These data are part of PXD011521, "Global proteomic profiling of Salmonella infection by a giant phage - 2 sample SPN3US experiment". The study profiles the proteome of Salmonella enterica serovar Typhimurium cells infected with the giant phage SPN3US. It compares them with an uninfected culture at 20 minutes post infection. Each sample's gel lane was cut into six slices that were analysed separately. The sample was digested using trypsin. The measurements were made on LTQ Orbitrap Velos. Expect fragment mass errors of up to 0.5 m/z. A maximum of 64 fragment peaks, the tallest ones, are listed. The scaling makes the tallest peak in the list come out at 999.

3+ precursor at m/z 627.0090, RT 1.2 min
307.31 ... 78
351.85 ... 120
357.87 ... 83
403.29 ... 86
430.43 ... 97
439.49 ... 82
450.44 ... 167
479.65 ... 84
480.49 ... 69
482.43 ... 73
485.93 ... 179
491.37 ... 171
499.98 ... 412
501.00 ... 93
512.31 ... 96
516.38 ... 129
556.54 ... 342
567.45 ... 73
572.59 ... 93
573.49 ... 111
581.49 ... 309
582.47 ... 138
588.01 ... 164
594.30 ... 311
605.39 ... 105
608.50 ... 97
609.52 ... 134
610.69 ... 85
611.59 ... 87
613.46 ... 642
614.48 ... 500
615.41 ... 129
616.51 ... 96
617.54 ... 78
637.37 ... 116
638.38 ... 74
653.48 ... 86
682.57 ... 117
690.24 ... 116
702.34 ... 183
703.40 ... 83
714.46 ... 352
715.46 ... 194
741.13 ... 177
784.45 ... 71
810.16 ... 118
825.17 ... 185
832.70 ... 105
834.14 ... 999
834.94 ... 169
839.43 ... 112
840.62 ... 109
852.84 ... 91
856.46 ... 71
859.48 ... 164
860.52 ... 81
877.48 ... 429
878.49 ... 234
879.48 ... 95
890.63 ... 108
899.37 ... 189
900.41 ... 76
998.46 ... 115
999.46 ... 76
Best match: VLGETIKDALGEHILDR
Confidence: confident
Molecular formula: C82H139N23O27; Error: -8.5 ppm; Bonds covered: 9 of 16; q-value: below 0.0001
Ion assignments: y15++ (834.14), b6 or b12++ (613.46), b5 (499.98), y15+++ (556.54), y16+++ (594.30), y13++ or b7 (741.13), y4 (516.38), b13++ (682.57), y12++ (690.24), y7 (839.43), y16++ (890.63), b5 isotope (501.00), b16++ (852.84), y3 (403.29), b6++ (307.31), b8 (856.46)